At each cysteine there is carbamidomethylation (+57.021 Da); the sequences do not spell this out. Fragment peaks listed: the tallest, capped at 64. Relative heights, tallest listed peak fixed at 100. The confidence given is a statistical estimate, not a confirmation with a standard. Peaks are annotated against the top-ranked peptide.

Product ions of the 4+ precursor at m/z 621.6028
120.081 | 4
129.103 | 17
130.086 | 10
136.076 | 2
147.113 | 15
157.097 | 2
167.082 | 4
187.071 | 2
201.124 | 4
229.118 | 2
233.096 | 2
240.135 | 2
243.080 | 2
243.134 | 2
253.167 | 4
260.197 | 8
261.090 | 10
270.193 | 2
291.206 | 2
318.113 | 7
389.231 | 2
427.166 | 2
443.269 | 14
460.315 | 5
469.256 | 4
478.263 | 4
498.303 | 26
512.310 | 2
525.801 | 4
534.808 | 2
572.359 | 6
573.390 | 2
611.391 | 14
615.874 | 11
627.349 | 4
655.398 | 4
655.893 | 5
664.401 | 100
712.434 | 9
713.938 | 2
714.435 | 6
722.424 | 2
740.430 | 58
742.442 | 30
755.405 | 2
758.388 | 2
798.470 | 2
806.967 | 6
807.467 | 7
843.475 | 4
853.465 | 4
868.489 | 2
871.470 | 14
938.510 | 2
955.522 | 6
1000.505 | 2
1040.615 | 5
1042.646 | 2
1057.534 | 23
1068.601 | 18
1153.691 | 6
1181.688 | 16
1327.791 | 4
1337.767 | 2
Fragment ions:
- 129.103: y1-H2O
- 130.086: y1-NH3
- 147.113: y1
- 157.097: internal-GV
- 187.071: internal-EG
- 201.124: internal-IS
- 229.118: internal-LD
- 233.096: internal-EM-CO
- 243.080: internal-EM-H2O
- 243.134: internal-LE
- 253.167: b2-NH3
- 260.197: y2
- 261.090: internal-EM
- 270.193: b2
- 318.113: internal-MEG
- 443.269: y12^3
- 460.315: y4
- 498.303: b4
- 572.359: y10^2
- 611.391: b5
- 615.874: y11^2
- 655.398: y12-H2O^2
- 655.893: y12-NH3^2
- 664.401: y12^2
- 712.434: a6
- 713.938: y13^2
- 722.424: b6-H2O
- 740.430: b6
- 742.442: y14^2
- 806.967: y15^2
- 807.467: y15^2 13C
- 843.475: a7
- 853.465: b7-H2O
- 871.470: b7
- 1000.505: b8
- 1057.534: b9
- 1327.791: y12
Interpretation: IRLDLEMEGVPSTAIREISLLK (0.99)
Calculated monoisotopic mass: 2482.3829 Da | Matched intensity: 80% | Organism: Homo sapiens | Precursor neutral mass: 2482.382 Da | Order not shown by the fragments: I1-R2, L3-D4, T13-I18, S19-L20

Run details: Organism of origin: Homo sapiens. Protease used: trypsin. Acquired with HCD fragmentation.